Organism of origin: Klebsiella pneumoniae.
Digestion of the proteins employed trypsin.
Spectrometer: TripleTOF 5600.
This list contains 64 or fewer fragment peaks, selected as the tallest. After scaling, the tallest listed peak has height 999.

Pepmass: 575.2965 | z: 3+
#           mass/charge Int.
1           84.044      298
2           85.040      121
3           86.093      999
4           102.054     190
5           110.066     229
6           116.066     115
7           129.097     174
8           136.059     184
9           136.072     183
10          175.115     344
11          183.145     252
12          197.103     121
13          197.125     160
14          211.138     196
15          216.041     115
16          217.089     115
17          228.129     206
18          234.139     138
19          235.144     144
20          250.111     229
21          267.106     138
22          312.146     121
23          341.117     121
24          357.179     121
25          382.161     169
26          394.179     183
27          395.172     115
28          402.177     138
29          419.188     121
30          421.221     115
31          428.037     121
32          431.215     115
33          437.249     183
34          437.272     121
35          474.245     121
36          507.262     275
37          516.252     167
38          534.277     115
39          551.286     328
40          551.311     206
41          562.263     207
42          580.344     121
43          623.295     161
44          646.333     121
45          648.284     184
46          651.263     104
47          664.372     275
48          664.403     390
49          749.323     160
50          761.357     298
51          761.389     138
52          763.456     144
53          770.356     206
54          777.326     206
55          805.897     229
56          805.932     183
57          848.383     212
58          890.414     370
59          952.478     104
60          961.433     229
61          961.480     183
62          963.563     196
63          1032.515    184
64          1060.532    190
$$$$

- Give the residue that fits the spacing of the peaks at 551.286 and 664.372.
  Here the gap is 113.086, a match for leucine or isoleucine (L/I) with its residue mass of 113.084.

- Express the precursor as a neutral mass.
  1722.868 Da, where the mass equals 3 times (m/z − 1.00728).

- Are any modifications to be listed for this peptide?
  No modification to report.

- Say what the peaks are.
  y3 +YVR (437.249), y4 +N (551.286), y5 +I (664.372), y6 +V (763.456), y14²⁺ (805.897), b6 (646.333), b7 +D (761.357), b8 +E (890.414), b9 +A (961.433), y4-NH3 (534.277), y9-H2O (1060.532), Imm-E-H2O (84.044), Imm-E (102.054)

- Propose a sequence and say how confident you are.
  IGGDRFDEAVINYVR
Confidence: firm, 99%

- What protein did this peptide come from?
  Cell shape-determining protein MreB (mreB, W9BBD2), residues 189 to 203; it is shared, with other genes numbering 3.